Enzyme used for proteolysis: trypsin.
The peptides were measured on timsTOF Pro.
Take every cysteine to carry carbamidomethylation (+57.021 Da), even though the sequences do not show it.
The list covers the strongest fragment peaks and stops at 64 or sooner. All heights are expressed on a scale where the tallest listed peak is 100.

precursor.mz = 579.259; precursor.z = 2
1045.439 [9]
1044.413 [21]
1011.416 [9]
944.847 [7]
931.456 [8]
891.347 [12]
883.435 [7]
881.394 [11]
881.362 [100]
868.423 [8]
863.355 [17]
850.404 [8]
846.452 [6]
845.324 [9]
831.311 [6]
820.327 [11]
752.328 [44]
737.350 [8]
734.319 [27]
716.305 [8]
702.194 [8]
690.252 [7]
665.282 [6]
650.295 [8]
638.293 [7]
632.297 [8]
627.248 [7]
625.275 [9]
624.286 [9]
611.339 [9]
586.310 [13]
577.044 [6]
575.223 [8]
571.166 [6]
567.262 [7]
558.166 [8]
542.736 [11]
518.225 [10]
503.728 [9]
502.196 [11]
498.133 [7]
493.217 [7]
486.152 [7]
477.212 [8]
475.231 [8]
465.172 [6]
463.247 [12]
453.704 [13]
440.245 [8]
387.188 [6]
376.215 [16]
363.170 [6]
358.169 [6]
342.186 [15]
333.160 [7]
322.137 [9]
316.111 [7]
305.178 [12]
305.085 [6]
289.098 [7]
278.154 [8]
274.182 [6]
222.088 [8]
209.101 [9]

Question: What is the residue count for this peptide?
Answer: Number of residues: 10.

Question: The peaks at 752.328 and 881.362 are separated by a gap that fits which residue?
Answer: Gap of 129.034 observed, consistent with residue mass 129.043 for glutamate (E).

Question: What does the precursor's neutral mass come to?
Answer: By the relation M = (m/z − 1.00728) × 2, M is 1156.503 Da.

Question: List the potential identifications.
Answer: LYEECSAGTK, 99%

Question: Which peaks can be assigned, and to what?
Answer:
y3	305.18
y4	376.22
y5	463.25
y7-18	734.32
y7	752.33
y8-18	863.36
y8	881.36
b9	1011.42
y9	1044.41